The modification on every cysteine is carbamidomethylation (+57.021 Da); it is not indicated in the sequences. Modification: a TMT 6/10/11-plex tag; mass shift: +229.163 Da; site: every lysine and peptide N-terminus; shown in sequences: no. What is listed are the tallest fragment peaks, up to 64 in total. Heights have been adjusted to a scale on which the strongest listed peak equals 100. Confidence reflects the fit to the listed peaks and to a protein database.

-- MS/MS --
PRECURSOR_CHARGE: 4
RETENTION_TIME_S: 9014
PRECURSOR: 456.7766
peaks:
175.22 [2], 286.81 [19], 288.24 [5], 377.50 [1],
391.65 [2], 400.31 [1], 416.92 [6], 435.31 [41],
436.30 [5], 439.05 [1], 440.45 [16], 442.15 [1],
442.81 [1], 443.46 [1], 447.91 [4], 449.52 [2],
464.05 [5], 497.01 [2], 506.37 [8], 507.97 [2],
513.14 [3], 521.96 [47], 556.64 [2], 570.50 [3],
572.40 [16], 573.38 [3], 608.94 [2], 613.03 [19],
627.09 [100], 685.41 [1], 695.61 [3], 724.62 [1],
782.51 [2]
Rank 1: FELGRPLPLHFLR, confident
Precursor mass error: -0.0 ppm; Protein: G2/mitotic-specific cyclin-B2 (CCNB2, O95067); Location: 259-271; Protein's organism: Homo sapiens; Observed mass: 1823.077 Da
Fragment ions:
y4 2+ 286.81
y2 288.24
y6 2+ 391.65
b5 2+ 416.92
y3 435.31
y3 13C 436.30
y11 3+ 440.45
b2 506.37
b7 2+ 521.96
b8 2+ 570.50
y4 572.40
y4 13C 573.38
b9 2+ 627.09
b10 2+ 695.61
y6 782.51

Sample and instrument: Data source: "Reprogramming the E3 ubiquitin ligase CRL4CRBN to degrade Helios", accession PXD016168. The sample derives from Homo sapiens. Recorded for this sample: run type: fraction series; strain: Jurkat; material: cells; health: T-cell acute lymphoblastic leukemia cell line; time: 4 hours; tmt channels: vehicle (DMSO) x3, ALV1 1 µM, ALV2 1 µM; fraction: 8. Protease: trypsin. Which instrument and fragmentation? Orbitrap Fusion Lumos and CID. Low-resolution MS/MS; allow 0.5 m/z on fragment masses.